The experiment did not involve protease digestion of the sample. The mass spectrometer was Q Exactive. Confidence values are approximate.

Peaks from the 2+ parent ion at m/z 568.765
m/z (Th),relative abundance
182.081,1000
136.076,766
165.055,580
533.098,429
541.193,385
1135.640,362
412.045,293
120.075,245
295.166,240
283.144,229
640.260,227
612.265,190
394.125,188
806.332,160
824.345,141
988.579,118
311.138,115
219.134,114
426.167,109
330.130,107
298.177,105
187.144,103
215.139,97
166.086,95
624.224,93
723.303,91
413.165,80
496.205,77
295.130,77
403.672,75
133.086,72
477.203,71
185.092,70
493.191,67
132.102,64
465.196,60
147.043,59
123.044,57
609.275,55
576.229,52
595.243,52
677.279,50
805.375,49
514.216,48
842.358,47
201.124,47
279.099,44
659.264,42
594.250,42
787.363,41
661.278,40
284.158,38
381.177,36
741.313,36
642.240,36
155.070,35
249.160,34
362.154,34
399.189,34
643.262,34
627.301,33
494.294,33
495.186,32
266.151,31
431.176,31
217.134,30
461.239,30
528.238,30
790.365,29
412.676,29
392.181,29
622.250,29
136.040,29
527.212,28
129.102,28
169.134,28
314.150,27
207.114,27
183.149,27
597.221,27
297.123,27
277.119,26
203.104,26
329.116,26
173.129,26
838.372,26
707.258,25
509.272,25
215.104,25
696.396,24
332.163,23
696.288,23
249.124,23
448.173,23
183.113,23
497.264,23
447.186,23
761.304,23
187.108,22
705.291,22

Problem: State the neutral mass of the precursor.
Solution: (m/z − 1.00728) × 2 = 1135.515 Da.

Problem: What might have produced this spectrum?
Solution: FYDDVTTLY
Match confidence: 99%

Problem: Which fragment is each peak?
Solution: imm. Y = 136.076 | y1 = 182.081 | a2 = 283.144 | y2 = 295.166 | b2 = 311.138 | int DDV = 330.130 | int YDD = 394.125 | b3 = 426.167 | int DDVT = 431.176 | int YDDV = 493.191 | y4 = 497.264 | b4 = 541.193 | a5 = 612.265 | b5-H2O = 622.250 | b5 = 640.260 | b6-H2O = 723.303 | b6 = 741.313 | b7-H2O = 824.345 | b7 = 842.358

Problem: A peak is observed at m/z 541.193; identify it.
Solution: Ion: b4. m/z: 541.193. Corresponds to the first 4 residues (FYDD), charge 1+.

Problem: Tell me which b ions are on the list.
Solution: b2, b3, b4, b5, b6 and b7.

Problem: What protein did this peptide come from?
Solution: Long-chain-fatty-acid--CoA ligase 1 (ACSL1, P33121), residues 85 to 93.

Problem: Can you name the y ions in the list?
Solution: y1, y2 and y4.